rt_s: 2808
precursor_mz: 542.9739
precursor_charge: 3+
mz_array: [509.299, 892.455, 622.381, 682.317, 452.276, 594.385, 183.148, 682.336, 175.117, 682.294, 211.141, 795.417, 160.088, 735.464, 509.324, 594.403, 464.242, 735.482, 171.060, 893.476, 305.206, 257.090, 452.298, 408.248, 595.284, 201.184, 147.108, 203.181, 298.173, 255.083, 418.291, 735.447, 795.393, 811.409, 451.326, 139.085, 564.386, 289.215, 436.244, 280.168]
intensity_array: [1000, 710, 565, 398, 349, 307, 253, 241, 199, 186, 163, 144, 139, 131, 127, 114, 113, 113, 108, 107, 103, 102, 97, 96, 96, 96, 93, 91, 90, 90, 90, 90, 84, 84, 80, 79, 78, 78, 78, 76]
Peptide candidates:
#1 (itraq8)-FGLLPLSMTSTR (confidence 0.99)
Molecular formula: C66[13C]7H123N18[15N]O20S
Explained intensity: 62%
Bonds covered: 9 of 11
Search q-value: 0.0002
Precursor neutral mass: 1625.900 Da
Fragment matches: 509.299 b_2, 892.455 y_8, 622.381 b_3, 682.317 y_6, 452.276 b_1, 594.385 a_3, 183.148 int(LP-CO), 175.117 y_1, 211.141 int(LP), 735.464 b_4, 464.242 y_4, 595.284 y_5, 298.173 int(PLS), 795.393 y_7

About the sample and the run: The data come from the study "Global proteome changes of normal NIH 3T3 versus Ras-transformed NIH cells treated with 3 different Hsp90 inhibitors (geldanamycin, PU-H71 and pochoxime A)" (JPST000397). The sample was obtained from Mus musculus. An isogenic pair of normal and Ras-transformed NIH-3T3 mouse fibroblasts was used to test how three chemically different Hsp90 inhibitors (geldanamycin, PU-H71, pochoxime A) change the proteome, and whether transformed cells are more sensitive. Cells were treated at IC25 doses or with DMSO for 24 h, and the eight conditions were multiplexed with iTRAQ 8-plex in three biological experiments, each fractionated before LC-MS/MS. The sample: material: cultured fibroblast cells; time: 24 h treatment; medium: DMEM with 10% fetal bovine serum; mixed in run: normal NIH-3T3 and Ras-transformed NIH-3T3 cells treated with vehicle (DMSO), geldanamycin, PU-H71 or pochoxime A. Peptides were generated by digestion with trypsin. The mass spectrometer was TripleTOF 5600.